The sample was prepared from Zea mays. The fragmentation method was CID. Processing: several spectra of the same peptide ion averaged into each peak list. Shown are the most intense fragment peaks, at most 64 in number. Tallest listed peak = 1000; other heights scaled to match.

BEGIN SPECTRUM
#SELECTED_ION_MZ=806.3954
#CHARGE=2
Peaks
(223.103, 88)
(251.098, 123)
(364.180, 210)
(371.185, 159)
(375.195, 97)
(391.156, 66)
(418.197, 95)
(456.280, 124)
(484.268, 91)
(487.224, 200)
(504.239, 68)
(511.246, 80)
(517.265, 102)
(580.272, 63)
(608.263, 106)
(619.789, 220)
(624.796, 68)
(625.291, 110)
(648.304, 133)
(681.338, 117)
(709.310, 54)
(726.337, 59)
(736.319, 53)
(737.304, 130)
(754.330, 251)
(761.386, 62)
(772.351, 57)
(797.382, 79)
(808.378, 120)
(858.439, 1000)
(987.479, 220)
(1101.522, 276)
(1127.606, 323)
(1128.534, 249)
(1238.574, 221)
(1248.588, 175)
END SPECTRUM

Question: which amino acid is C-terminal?
Arginine (R)

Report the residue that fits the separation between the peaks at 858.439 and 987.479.
The distance between the peaks is 129.040, which fits the residue mass of glutamate (E), 129.043.

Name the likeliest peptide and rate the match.
#1 SYIFNEPIMVDAGR - 0.99

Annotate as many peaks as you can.
- a2+, 223.103
- b2+, 251.098
- b3+, 364.180
- int. IFN, 375.195
- int. FNE, 391.156
- y4+, 418.197
- int. IFNE, 504.239
- b4+, 511.246
- y5+, 517.265
- b5-NH3+, 608.263
- y11++, 624.796
- b5+, 625.291
- y6+, 648.304
- y12++, 681.338
- a6+, 726.337
- b6-H2O+, 736.319
- b6-NH3+, 737.304
- b6+, 754.330
- y7+, 761.386
- precursor-H2O++, 797.382
- y8+, 858.439
- y9+, 987.479
- y10+, 1101.522
- y11+, 1248.588